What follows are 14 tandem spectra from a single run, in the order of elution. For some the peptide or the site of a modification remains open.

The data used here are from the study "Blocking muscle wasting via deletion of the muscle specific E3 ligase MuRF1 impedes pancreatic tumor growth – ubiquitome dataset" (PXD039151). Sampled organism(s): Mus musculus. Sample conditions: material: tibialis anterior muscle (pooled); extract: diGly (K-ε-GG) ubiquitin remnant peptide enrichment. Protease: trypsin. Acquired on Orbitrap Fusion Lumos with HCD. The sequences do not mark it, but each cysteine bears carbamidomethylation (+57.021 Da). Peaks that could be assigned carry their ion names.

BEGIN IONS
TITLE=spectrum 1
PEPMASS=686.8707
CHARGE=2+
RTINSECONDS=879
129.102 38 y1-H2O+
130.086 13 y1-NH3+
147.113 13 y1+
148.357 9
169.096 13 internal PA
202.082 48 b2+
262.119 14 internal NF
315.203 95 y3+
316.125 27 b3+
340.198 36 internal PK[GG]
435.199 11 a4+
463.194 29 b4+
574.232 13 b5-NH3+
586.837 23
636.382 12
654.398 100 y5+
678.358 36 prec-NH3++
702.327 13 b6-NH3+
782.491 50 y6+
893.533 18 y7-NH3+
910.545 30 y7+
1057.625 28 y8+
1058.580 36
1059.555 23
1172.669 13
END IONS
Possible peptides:
1. SNNFQKPK[GG]PAK | 99%
Chemical formula: C60H97N19O18 | Matched intensity: 84% | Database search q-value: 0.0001 | Observed mass: 1371.727 Da

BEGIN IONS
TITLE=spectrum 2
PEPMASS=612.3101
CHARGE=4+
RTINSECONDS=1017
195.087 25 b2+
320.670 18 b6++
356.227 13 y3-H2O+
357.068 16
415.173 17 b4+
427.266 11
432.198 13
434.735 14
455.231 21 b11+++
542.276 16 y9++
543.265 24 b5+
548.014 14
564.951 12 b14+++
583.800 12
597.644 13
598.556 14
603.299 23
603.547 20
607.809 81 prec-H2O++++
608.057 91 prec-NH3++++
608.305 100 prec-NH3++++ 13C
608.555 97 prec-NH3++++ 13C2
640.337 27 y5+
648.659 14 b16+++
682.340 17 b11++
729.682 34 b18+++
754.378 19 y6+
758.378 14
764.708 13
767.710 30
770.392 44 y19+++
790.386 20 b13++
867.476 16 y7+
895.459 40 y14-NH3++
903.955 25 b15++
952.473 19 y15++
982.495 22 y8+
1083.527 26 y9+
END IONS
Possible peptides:
1. HGGYKPTDKHK[GG]TDLNHENLK | 55%
2. HGGYKPTDK[GG]HKTDLNHENLK | 35%
3. HGGYK[GG]PTDKHKTDLNHENLK | 10%
Observed mass: 2445.211 Da

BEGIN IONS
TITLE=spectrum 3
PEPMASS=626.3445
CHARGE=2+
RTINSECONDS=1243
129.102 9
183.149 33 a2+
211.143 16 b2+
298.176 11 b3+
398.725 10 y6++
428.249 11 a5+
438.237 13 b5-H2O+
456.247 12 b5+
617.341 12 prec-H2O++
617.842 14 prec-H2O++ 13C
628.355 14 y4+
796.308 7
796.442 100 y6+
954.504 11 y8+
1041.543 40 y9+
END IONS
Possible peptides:
1. PLSGTPAPNK[GG]R | 90%
Chemical formula: C53H90N18O17 | Matched intensity: 95% | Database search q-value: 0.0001 | Observed mass: 1250.674 Da

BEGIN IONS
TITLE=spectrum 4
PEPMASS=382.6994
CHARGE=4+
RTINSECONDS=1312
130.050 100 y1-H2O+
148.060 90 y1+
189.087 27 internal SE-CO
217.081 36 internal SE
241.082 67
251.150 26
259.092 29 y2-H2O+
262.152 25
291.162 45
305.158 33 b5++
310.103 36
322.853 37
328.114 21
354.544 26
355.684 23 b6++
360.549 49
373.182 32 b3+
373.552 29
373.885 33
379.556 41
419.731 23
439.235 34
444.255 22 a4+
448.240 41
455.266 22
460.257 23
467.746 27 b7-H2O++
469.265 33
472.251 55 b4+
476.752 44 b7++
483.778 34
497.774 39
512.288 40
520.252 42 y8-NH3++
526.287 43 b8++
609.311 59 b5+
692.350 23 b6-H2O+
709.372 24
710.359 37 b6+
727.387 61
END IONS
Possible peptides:
1. SREVHTK[GG]VISEE | 99%
Chemical formula: C63H106N20O24 | Matched intensity: 47% | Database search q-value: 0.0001 | Observed mass: 1526.768 Da

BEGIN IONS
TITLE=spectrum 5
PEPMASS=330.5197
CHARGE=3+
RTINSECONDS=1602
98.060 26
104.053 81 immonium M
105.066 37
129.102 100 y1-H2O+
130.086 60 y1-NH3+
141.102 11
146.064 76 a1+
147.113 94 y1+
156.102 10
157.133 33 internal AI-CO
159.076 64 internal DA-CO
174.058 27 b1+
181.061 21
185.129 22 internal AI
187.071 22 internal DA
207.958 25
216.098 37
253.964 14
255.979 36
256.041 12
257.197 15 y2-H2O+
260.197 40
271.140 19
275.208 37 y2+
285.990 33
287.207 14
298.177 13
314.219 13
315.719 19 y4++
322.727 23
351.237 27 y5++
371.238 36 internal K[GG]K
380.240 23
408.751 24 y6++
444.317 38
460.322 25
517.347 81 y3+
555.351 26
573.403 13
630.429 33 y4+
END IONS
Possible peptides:
1. [Acetyl]-MDAIK[GG]KK | 99%
Chemical formula: C42H76N12O13S | Matched intensity: 63% | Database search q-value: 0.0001 | Observed mass: 988.537 Da

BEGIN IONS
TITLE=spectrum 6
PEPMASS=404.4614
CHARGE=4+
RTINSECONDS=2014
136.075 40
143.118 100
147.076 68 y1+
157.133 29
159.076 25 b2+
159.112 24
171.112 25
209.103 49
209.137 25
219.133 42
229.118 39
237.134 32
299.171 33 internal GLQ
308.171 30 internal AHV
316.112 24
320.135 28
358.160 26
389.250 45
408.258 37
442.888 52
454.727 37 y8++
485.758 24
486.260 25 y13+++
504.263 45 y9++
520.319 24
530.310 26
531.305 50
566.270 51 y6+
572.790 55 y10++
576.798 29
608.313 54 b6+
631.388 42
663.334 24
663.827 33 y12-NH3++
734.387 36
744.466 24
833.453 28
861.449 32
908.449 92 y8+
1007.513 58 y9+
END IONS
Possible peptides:
1. TGLQAHVWRPGAGHQ | 90%
Chemical formula: C71H107N25O19 | Matched intensity: 39% | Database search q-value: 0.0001 | Observed mass: 1613.816 Da

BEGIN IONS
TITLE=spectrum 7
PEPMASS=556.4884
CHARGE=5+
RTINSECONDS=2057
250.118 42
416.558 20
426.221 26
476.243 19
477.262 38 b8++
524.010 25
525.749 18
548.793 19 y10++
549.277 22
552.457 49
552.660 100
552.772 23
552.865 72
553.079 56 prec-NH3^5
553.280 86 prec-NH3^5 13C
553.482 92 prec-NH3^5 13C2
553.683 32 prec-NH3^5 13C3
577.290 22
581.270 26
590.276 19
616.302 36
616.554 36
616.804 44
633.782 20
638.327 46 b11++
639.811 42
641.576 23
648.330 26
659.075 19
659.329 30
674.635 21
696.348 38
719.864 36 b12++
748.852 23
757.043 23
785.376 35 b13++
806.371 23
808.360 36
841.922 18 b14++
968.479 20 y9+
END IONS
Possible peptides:
1. IRDSLRPDHGQYMIKVENDHGVAK | 90%
Chemical formula: C119H192N38O37S | Matched intensity: 34% | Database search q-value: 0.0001 | Observed mass: 2777.406 Da

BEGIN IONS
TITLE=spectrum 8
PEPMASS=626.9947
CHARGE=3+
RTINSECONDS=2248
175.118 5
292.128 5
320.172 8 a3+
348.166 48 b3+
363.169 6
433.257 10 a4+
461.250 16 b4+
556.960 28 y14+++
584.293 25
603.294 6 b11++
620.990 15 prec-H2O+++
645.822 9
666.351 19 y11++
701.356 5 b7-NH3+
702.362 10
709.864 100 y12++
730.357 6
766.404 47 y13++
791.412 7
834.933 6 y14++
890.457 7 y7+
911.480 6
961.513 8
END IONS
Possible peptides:
1. [Gln->pyro-Glu]-QVHISGIRDSEEERIK | 90%
Chemical formula: C79H131N25O28 | Matched intensity: 78% | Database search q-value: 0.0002 | Observed mass: 1877.962 Da

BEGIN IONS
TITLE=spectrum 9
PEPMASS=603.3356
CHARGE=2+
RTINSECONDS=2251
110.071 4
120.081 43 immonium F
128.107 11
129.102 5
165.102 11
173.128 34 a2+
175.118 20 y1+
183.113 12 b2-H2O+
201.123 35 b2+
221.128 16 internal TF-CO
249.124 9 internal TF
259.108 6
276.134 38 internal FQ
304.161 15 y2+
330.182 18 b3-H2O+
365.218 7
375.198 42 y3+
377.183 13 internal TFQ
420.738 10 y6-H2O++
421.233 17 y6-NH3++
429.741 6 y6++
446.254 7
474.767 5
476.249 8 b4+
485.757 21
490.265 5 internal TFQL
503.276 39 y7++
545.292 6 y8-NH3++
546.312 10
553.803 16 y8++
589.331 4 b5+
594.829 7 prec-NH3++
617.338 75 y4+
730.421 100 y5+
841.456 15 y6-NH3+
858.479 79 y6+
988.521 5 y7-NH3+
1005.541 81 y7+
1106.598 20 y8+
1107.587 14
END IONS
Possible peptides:
1. VTFQLK[GG]AER | 99%
Chemical formula: C53H88N16O16 | Matched intensity: 89% | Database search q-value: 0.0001 | Observed mass: 1204.657 Da

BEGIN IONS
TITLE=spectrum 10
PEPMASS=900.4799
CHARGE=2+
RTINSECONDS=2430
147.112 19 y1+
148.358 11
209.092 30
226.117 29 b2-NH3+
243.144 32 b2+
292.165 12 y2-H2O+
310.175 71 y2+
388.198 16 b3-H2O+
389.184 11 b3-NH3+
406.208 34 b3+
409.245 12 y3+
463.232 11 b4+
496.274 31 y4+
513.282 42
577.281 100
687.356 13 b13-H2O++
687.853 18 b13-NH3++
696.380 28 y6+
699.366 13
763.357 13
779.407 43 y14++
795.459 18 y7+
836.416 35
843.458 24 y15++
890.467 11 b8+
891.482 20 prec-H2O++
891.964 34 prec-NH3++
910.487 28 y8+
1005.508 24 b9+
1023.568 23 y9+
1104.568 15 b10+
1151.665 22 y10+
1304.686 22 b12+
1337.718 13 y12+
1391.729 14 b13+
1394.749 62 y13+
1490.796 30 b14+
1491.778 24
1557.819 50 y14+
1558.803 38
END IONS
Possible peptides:
1. NKYGGEKIDVTVSVYK | 99%
Chemical formula: C81H130N20O26 | Matched intensity: 72% | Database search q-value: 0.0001 | Observed mass: 1798.945 Da

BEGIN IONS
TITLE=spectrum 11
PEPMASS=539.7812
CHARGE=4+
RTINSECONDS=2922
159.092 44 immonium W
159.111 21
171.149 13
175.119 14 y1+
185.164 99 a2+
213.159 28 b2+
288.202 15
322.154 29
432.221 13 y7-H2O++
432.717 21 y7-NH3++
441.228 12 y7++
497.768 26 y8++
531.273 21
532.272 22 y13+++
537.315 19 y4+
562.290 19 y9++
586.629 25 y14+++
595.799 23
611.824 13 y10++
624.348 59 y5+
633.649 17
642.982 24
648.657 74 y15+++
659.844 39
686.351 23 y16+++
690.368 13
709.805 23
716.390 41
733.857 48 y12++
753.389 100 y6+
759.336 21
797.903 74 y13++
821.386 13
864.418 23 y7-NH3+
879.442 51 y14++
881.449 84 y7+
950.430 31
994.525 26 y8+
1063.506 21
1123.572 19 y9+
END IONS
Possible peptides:
1. VLWYKDEVEIQESSKFR | 99%
Chemical formula: C99H150N24O30 | Matched intensity: 72% | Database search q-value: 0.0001 | Observed mass: 2155.096 Da

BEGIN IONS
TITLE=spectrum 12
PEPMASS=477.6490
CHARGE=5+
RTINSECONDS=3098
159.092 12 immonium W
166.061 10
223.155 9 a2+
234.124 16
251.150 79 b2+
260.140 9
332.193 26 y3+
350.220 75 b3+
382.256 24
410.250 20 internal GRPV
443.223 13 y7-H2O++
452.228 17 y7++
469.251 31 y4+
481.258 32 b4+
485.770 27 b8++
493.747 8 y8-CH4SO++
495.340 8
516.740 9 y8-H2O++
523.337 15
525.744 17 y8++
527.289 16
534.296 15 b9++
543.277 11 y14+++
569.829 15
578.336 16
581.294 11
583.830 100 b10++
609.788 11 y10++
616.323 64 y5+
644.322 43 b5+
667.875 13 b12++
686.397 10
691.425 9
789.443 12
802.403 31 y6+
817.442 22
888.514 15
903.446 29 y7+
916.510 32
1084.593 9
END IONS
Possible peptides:
1. LHVMYIGRPVPAM[Oxidation]TWFHGQK | 99%
Chemical formula: C111H166N30O25S2 | Matched intensity: 73% | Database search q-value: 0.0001 | Observed mass: 2383.209 Da

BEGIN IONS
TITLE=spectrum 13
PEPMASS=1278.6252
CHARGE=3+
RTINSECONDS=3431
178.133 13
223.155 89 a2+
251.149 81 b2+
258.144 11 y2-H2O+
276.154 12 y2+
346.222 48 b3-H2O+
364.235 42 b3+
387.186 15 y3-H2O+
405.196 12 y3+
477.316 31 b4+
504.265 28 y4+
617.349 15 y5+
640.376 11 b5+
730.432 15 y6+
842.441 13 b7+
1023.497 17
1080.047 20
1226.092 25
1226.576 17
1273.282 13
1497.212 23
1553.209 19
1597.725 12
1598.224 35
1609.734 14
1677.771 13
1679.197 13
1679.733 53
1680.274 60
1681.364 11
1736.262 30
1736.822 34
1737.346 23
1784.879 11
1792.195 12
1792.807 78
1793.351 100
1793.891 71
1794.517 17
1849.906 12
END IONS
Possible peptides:
1. HILIYSDVAQEDGGRYQVITNGGQCEAELIVEEK | 90%
Chemical formula: C165H261N45O58S | Matched intensity: 36% | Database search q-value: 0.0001 | Observed mass: 3832.854 Da

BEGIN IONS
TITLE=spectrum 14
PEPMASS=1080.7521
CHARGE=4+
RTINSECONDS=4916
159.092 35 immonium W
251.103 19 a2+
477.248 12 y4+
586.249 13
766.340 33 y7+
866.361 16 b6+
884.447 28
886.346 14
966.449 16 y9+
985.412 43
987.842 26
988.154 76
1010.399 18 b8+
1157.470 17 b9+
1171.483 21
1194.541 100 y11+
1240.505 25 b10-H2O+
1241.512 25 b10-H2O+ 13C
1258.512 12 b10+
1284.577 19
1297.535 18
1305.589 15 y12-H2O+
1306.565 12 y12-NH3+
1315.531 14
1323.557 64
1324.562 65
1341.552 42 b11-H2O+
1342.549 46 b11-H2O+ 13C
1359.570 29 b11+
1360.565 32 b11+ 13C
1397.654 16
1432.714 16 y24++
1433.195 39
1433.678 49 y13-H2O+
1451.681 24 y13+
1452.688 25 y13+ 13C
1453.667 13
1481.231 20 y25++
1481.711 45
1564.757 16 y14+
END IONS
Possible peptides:
1. DYWTYHGSFTTPPCEECIVWLLLKEPMTVSSDQMAK | 90%
Chemical formula: C194H287N45O59S4 | Matched intensity: 56% | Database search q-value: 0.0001 | Observed mass: 4318.979 Da